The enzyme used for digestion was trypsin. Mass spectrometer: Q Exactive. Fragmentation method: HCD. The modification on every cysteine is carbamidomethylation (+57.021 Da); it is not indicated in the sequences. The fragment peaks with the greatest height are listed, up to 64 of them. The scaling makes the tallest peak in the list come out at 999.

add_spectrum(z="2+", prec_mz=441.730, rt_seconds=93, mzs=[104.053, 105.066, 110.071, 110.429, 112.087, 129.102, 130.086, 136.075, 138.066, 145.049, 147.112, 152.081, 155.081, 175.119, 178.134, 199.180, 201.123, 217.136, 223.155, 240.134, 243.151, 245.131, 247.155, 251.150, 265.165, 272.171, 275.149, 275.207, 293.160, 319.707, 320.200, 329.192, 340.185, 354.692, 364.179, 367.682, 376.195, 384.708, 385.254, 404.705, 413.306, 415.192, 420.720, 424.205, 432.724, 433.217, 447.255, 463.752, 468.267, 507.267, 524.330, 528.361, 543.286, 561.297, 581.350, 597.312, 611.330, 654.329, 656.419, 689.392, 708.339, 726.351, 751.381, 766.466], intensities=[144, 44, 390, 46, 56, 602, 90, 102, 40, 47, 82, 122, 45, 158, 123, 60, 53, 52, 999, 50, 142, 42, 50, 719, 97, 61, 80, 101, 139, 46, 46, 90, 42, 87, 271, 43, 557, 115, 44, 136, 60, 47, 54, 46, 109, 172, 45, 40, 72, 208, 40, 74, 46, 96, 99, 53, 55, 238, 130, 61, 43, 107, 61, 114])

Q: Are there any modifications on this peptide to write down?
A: None to report.

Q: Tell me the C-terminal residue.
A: Arginine, symbol R.

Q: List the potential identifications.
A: GGPGERGPR
Probability correct: 98%

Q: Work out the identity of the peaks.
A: 112.087: imm(R-NH3) | 175.119: y1 | 243.151: y4++ | 272.171: y2 | 329.192: y3 | 376.195: y7-NH3++ | 384.708: y7++ | 404.705: y8-NH3++ | 432.724: prec-H2O++ | 433.217: prec-NH3++ | 468.267: y4-NH3 | 597.312: y5-NH3 | 654.329: y6-NH3 | 708.339: b8 | 751.381: y7-NH3